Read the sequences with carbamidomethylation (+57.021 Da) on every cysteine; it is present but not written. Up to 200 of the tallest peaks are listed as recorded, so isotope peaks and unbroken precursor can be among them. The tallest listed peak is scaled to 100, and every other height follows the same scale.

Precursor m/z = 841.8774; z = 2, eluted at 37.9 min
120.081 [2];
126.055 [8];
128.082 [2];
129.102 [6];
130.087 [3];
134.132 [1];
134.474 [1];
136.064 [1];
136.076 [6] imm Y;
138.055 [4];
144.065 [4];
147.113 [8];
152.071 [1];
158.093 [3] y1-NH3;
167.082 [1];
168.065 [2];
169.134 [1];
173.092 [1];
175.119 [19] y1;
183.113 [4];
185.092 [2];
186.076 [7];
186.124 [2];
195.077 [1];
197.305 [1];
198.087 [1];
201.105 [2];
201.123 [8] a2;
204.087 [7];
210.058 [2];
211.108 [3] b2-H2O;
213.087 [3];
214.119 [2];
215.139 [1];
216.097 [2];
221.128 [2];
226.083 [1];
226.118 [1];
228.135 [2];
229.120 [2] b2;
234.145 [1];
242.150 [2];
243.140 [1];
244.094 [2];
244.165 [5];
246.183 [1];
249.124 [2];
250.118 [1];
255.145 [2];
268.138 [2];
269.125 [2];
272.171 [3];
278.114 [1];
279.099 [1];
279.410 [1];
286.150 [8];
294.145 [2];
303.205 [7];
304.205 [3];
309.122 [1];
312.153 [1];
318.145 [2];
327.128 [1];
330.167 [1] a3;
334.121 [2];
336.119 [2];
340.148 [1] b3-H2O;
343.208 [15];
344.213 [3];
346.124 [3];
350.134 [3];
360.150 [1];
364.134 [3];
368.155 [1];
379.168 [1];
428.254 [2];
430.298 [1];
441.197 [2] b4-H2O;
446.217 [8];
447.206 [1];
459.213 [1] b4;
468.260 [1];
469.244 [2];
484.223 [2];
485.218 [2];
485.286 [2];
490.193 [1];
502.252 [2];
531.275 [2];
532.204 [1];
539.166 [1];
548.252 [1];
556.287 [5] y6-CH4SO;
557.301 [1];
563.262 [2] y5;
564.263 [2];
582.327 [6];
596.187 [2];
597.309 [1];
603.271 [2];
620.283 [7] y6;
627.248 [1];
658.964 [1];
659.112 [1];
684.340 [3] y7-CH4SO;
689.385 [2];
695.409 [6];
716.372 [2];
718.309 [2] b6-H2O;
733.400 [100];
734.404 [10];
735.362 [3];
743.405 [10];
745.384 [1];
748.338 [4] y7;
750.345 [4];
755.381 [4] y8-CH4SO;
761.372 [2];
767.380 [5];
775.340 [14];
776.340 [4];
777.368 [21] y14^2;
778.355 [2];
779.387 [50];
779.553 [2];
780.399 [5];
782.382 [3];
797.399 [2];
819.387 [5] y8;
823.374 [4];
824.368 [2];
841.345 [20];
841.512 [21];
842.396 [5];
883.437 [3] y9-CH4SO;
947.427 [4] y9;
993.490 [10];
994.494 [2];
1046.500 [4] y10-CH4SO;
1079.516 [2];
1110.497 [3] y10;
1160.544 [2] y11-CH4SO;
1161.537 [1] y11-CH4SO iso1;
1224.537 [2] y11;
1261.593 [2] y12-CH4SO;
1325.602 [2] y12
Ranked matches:
1. EVETNYQAQGPSGM(+15.99)R (0.99)
Molecular formula: C68H107N21O27S
Calculated mass: 1681.7366 Da
Precursor mass error: +2.2 ppm
Matched intensity: 19%
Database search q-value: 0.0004
Protein match: DUF19 domain-containing protein (nspg-13, Q95Y28)
Taxon: Caenorhabditis elegans
Neutral mass: 1681.740 Da
Residues the ladder does not order: P11-M14

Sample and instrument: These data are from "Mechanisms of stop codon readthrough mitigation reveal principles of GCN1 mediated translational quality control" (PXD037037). The study covers Caenorhabditis elegans and Homo sapiens. Proteins were cut into peptides with trypsin. Data were collected with HCD fragmentation on Q Exactive HF.